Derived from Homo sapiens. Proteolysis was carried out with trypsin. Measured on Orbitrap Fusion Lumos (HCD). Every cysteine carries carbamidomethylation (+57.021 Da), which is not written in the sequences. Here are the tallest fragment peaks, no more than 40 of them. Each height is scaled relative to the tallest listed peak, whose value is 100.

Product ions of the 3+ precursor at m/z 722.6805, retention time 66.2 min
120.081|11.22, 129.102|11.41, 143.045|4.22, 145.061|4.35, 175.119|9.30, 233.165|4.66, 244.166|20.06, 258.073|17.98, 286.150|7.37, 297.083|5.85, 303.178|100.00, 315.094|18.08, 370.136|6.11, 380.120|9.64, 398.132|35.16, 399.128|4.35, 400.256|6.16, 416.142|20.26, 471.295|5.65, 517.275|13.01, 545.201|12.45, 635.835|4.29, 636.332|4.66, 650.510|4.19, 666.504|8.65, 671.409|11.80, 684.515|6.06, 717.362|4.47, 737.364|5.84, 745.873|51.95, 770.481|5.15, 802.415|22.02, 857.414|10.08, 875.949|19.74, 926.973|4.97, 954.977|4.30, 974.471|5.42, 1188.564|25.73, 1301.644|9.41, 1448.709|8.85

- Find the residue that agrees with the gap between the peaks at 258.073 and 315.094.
  The gap amounts to 57.021; the matching residue is glycine (G) at residue mass 57.021.

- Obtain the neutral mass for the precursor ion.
  Taking the proton mass 1.00728 off the m/z and then multiplying by 3 gives 2165.020 Da.

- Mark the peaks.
  175.119 [y1], 303.178 [y2], 517.275 [y4], 857.414 [y7], 635.835 [y10²⁺], 717.362 [y11²⁺], 745.873 [y12²⁺], 802.415 [y13²⁺], 875.949 [y14²⁺], 954.977 [y16²⁺], 143.045 [b1], 258.073 [b2], 315.094 [b3], 416.142 [b4], 286.150 [y2-NH3], 737.364 [y12-NH3²⁺], 297.083 [b3-H2O], 398.132 [b4-H2O], 545.201 [b5-H2O], 120.081 [imm. F], 636.332 [y10²⁺ isotope]

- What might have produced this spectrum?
  [+27.9949]-NDGTFIGYKERPQDVDQR
Match probability: 90%
Alternative assignments: nothing close